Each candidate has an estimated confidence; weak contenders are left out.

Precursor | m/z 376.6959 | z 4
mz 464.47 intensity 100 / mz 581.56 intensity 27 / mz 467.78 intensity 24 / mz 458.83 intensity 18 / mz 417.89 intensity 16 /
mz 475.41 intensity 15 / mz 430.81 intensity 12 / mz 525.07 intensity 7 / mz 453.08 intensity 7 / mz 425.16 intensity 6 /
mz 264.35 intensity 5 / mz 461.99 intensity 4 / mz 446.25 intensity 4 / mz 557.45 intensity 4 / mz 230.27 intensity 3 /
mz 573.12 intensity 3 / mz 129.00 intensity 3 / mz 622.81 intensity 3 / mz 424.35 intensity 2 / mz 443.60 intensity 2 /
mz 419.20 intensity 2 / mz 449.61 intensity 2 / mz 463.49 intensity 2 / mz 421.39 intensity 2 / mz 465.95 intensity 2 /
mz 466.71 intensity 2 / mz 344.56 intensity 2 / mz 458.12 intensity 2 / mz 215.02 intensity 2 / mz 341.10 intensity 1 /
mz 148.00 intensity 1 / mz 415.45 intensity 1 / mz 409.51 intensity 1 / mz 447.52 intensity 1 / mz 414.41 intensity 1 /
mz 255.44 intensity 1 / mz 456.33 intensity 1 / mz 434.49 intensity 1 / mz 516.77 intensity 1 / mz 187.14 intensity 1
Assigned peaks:
y4^2: 264.35
y6^2: 417.89
y10^3: 430.81
y11^3: 464.47
y7^2: 475.41
y8^2: 525.07
y9^2: 581.56
Likeliest peptide: LTKLVDFC(+57.02)KNHE
Estimated confidence: near certain
Close rivals: nothing close
Formula: C66H106N18O20S
Error: -0.4 ppm
Bond coverage: 7 of 11
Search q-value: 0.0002
Protein match: Probable hydroxyacylglutathione hydrolase glo2 (glo2, Q9UT36)
Position in protein: 197-208
Protein's organism: Schizosaccharomyces pombe
Observed mass: 1502.754 Da

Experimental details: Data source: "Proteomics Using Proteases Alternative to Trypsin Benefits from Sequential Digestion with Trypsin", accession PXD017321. The sample under study is from Schizosaccharomyces pombe OY26. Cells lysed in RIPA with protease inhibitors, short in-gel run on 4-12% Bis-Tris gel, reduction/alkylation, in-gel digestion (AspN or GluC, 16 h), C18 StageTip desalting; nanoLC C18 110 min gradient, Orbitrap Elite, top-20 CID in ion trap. The digestion used Glu-C. Acquisition: CID on LTQ Orbitrap Elite. MS2 resolution: low (0.5 m/z tolerance).